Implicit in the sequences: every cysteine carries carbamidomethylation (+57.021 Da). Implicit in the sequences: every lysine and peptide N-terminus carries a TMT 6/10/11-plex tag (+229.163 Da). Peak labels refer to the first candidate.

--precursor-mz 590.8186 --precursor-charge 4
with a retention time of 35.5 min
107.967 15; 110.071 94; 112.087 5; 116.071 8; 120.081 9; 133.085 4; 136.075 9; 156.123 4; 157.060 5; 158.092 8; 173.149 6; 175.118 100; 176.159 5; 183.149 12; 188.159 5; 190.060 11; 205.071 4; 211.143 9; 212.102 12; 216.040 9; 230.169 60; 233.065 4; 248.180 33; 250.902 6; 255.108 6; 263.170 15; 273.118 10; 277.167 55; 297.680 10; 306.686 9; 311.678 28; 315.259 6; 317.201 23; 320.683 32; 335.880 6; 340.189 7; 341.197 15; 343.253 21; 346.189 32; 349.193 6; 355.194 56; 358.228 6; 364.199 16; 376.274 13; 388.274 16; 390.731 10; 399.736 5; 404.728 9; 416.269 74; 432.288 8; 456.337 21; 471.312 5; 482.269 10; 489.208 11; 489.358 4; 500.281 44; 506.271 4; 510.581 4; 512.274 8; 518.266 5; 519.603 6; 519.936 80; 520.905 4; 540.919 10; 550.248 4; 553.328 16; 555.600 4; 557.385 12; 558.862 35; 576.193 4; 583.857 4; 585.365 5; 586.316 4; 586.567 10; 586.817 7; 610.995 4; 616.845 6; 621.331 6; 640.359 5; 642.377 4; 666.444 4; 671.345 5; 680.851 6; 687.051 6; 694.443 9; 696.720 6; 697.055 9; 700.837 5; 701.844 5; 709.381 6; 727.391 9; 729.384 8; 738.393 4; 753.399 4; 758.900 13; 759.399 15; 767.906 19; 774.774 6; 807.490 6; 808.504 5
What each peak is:
175.12  y1 +R
500.28  y4 +PID
767.91  y11++
512.27  y11+++
317.20  b1 +S
416.27  b2 +V
553.33  b3 +H
277.17  b3++
640.36  b4 +S
320.68  b4++
727.39  b5 +S
364.20  b5++
729.38  b16+++
158.09  y1-NH3
273.12  y2-NH3
482.27  y4-H2O
758.90  y11-H2O++
759.40  y11-NH3++
311.68  b4-H2O++
709.38  b5-H2O
355.19  b5-H2O++
404.73  b6-H2O++
388.27  a2
586.32  precursor-H2O++++
586.57  precursor-NH3++++
183.15  int PL-CO
211.14  int PL
110.07  imm H
112.09  imm R-NH3
230.17  cleaved tag
586.82  precursor-NH3++++ M+1
Best match: SVHSSVPLLNSKDPIDR, carrying a calcium ion in place of two protons (+37.947 Da) at an undetermined site (fairly high, 90%)
Source protein: Acetyl-CoA carboxylase 1 (Acaca, Q5SWU9)
Organism: Mus musculus
Observed mass: 2359.245 Da

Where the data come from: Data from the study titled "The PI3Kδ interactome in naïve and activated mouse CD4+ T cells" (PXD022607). Species: Mus musculus. The sample: material: CD4+ T cell blasts; extract: streptavidin affinity purification; mixed: p110δ-AviTag vs control pull-down, unstimulated vs TCR-stimulated. Enzymatic digestion was performed using trypsin. Spectra from Q Exactive Plus, fragmentation method HCD.